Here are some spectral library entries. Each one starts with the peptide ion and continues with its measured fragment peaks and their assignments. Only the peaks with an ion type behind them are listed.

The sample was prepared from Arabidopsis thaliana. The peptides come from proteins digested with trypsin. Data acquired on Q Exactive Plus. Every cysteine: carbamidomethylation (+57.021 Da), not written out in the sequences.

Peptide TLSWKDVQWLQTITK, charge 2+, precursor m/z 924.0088
101.070 14 imm(Q)
129.102 100 y1-18
130.086 17 y1-17
147.111 30 y1
159.091 79 imm(W)
187.144 86 a2
197.128 13 b2-18
201.121 10 int. LS
214.155 14 int. LQ-28
215.139 65 b2
230.150 12 y2-18
242.149 13 int. LQ
246.121 19 int. SW-28
248.159 73 y2
274.118 19 int. SW
284.159 15 b3-18
302.170 38 b3
315.180 14 int. WK
343.195 10 int. KDV
361.245 21 y3
462.289 41 y4
470.235 21 b4-18
517.239 13 int. SWKD
573.328 13 y5-17
590.345 29 y5
680.387 16 y11^2+
703.435 22 y6
731.367 23 b6
773.417 12 y12^2+
816.937 24 y13^2+
830.438 20 b7
889.508 26 y7
914.995 10 parent-18^2+
958.501 21 b8
1017.566 30 y8
1116.632 19 y9
1144.567 14 b9
1231.668 57 y10
1257.659 13 b10
1359.779 27 y11
Probability correct: 99%